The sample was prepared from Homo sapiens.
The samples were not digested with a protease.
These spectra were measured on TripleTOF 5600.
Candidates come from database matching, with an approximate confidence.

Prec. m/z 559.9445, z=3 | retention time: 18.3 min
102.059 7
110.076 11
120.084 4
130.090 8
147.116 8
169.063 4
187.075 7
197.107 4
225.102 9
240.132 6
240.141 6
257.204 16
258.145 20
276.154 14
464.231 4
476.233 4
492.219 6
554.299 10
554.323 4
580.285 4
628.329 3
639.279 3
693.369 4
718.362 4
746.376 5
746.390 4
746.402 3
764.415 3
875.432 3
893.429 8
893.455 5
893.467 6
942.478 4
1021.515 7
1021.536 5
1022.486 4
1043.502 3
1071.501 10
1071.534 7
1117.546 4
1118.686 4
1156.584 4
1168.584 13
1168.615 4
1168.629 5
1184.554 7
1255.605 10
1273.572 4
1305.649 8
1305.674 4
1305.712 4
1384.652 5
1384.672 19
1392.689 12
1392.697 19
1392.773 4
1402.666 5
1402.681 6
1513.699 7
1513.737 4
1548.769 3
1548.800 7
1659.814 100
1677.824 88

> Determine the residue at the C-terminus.
Lysine, symbol K.

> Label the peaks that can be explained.
276.154 -> y2 +EK, 476.233 -> y4 +AE, 718.362 -> y6 +EL, 1021.536 -> y8 +FR, 1168.615 -> y9 +F, 1305.649 -> y10 +H, 1392.689 -> y11 +S, 746.390 -> y12^2 +V, 1548.769 -> y13 +G, 187.075 -> b2 +EG, 1402.681 -> b12, 169.063 -> b2-18, 492.219 -> b5-18, 639.279 -> b6-18, 1071.501 -> b9-18, 1255.605 -> b11-18, 1384.672 -> b12-18, 1513.699 -> b13-18, 258.145 -> a3, 1677.824 -> precursor, 580.285 -> int FFRE

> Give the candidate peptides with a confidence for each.
EGVSHFFRELAEEK - very high

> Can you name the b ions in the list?
b2 and b12.

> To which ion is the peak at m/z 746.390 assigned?
The ion observed at m/z 746.390 is y12^2. It represents the last 12 residues (VSHFFRELAEEK), charge 2+.

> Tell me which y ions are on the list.
y2, y4, y6, y8, y9, y10, y11, y12 and y13.

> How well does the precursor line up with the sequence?
The deviation from the calculated m/z of 559.9459 is -2.5 ppm.